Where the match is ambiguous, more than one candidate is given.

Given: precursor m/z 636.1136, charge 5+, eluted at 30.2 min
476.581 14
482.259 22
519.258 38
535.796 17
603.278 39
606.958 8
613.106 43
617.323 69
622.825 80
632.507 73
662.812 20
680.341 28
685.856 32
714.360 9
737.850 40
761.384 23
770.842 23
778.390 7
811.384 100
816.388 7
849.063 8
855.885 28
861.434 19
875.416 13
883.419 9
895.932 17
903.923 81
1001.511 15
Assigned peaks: 1001.511 is y10 | 622.825 is y12++ | 680.341 is y13++ | 737.850 is y14++ | 811.384 is y15++ | 875.416 is y16++ | 903.923 is y17++ | 613.106 is y27^5 | 535.796 is b9++ | 617.323 is b10++ | 685.856 is b11++ | 714.360 is b12++ | 476.581 is b12+++ | 778.390 is b13++ | 519.258 is b13+++ | 816.388 is b21+++ | 883.419 is b23+++ | 632.507 is p-H2O^5
ID: DGRRPFELVYHGQFDDSRPSSNSPVTGR
ID confidence: 90%
PTMs: none; Elemental formula: C136H206N44O45; Theoretical neutral mass: 3175.5184 Da; Mass error: +4.2 ppm; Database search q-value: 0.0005; Residues the ladder does not order: G2-V9, S17-R18, P19-S21, N22-S23, P24-R28

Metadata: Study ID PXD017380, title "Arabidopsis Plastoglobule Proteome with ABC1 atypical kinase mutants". This one is from Arabidopsis thaliana. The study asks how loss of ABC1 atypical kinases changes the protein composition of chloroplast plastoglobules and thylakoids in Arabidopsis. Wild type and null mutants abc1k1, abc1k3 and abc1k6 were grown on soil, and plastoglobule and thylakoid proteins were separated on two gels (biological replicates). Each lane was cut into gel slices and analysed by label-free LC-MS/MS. Experimental condition: strain: Col-0; time: 2.5 weeks growth; medium: soil, 16 hour photoperiod. Proteolysis: trypsin. Spectra from Q Exactive.